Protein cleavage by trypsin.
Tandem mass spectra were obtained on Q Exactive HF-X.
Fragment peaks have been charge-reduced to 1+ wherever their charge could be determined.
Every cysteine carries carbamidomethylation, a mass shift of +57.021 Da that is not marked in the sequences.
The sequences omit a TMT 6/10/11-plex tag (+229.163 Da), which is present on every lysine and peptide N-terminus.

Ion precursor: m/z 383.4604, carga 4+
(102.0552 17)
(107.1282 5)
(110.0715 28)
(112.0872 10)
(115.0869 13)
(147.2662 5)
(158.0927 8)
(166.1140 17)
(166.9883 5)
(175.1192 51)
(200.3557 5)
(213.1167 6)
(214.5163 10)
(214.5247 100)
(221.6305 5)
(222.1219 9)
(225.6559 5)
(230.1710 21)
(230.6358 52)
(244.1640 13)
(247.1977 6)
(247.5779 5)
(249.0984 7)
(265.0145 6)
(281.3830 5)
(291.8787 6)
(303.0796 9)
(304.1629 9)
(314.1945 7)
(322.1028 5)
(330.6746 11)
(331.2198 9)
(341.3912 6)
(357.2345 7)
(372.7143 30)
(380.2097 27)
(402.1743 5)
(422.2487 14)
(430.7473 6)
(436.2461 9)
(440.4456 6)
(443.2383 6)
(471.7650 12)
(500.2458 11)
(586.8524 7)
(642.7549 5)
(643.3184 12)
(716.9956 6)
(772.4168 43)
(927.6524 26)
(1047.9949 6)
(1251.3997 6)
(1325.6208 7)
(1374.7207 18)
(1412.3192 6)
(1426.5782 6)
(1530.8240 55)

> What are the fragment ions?
175.1192 (y1+ +R), 331.2198 (y2+ +R), 166.1140 (y2++), 230.6358 (y3++ +E), 330.6746 (y5++ +AE), 380.2097 (y6++ +V), 772.4168 (b4+), 436.2461 (b5++ +V), 471.7650 (b6++ +A), 158.0927 (y1-NH3+), 314.1945 (y2-NH3+), 443.2383 (y3-NH3+), 221.6305 (y3-H2O++), 222.1219 (y3-NH3++), 643.3184 (y5-NH3+), 500.2458 (y8-NH3++), 1530.8240 (parent+), 102.0552 (immonium E), 112.0872 (immonium R-NH3), 230.1710 (intact tag)

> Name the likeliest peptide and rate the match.
REQEVAEERR 99%

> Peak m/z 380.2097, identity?
m/z 380.2097 is labelled y6++, which refers to the last 6 residues (VAEERR), charge 2+.

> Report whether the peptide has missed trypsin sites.
It contains 2, located after R1 and R9.

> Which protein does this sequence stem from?
Mitotic interactor and substrate of PLK1 (MISP, Q8IVT2), residues 557 to 566.

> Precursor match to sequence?
The theoretical value, m/z 383.4601, yields a relative error of +0.8 ppm.